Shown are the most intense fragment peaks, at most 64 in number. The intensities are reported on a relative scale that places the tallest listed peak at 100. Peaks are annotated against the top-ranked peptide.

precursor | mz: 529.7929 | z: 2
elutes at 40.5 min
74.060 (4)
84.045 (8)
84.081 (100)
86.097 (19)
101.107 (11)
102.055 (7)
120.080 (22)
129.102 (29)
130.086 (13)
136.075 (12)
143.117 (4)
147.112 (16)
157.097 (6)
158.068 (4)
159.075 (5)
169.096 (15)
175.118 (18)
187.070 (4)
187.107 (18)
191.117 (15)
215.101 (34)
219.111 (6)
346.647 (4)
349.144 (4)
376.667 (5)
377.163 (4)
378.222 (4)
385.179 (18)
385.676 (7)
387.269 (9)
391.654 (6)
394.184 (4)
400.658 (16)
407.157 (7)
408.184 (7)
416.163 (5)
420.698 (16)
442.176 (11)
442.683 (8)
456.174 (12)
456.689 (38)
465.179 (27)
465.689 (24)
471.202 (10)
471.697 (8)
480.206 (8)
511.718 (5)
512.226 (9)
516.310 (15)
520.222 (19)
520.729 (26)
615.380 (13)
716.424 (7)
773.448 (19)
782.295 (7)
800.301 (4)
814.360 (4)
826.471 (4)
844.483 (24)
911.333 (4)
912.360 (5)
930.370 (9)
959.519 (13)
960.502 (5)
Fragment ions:
ion	m/z
Imm-T	74.060
Imm-E-H2O	84.045
Imm-L/I	86.097
Imm-E	102.055
y1	175.118
a2	187.107
b2	215.101
y7-H2O 2+	378.222
y3	387.269
y4	516.310
y5	615.380
y6	716.424
y7	773.448
y8-H2O	826.471
y8	844.483
y9	959.519
Candidate peptides:
1. VDAGTVELVR, almost certain
Mods: none
Error: -5.2 ppm
Matched intensity: 26%
Source protein: Peptidase M24 (NITMOv2_0188, A0A0K2G6Q5)
Location: 125-134
Measured neutral mass: 1057.571 Da

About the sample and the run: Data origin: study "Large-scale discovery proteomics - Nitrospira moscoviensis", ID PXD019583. The sample under study is from Nitrospira moscoviensis. Sample details: run type: fraction series; strain: M-1; genome: NZ_CP011801.1; material: cells; medium: NOB mineral salts medium with nitrite; setting: membrane bioreactor, steady state; extract: soluble protein fraction, high pH reversed-phase fractionated; fraction: high pH fraction 2. The peptides result from digestion with trypsin. The peptides were measured on Q Exactive.